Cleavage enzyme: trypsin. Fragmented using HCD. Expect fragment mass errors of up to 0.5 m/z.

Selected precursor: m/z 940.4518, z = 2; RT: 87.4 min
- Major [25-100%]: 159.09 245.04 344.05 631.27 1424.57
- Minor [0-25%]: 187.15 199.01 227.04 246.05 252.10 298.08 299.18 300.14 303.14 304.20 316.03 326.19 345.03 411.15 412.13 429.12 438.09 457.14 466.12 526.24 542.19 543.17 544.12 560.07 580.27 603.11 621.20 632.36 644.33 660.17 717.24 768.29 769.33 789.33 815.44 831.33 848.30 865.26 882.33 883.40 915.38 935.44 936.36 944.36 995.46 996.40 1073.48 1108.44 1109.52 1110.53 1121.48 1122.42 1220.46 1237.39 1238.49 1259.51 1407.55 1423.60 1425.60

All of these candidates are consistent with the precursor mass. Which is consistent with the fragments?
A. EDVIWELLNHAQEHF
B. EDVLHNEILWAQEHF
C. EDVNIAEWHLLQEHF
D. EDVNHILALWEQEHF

Best fit: A
Ion types: b and y; matched: 14 for A, 10 for B, 8 for C and 7 for D.

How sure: secure
Matched peaks: 159.09 is imm(W), 227.04 is b2-H2O, 245.04 is b2, 303.14 is y2, 316.03 is a3, 344.05 is b3, 429.12 is a4, 457.14 is b4, 542.19 is y4-H2O, 543.17 is y4-NH3, 560.07 is y4, 631.27 is y5, 768.29 is y6, 865.26 is y7-NH3, 882.33 is y7, 883.40 is y7 M+1, 995.46 is y8, 1108.44 is y9, 1423.60 is y11